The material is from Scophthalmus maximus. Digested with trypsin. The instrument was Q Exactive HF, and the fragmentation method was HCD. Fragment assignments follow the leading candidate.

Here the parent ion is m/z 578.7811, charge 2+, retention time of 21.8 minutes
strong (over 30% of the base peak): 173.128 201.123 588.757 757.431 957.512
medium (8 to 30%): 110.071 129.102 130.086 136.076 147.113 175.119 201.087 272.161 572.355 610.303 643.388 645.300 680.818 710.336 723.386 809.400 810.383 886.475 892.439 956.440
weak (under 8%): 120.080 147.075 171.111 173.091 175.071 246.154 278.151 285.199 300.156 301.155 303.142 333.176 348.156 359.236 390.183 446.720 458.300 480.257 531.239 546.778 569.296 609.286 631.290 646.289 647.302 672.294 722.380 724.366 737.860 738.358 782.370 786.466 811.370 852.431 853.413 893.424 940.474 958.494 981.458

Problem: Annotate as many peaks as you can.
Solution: 147.113 [y1]; 333.176 [y3]; 710.336 [y6]; 809.400 [y7]; 956.440 [y8]; 201.123 [b2]; 348.156 [b3]; 129.102 [y1-H2O]; 130.086 [y1-NH3]; 892.439 [y8-CH4SO]; 173.128 [a2]; 546.778 [p-CH4SO 2+]; 136.076 [immonium Y]

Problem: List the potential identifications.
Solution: SIM[Oxidation]VDYVGEK
Estimated confidence: high, 99%

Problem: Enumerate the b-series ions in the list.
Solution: b2 and b3.

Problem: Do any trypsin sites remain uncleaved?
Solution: Missed cleavages: none.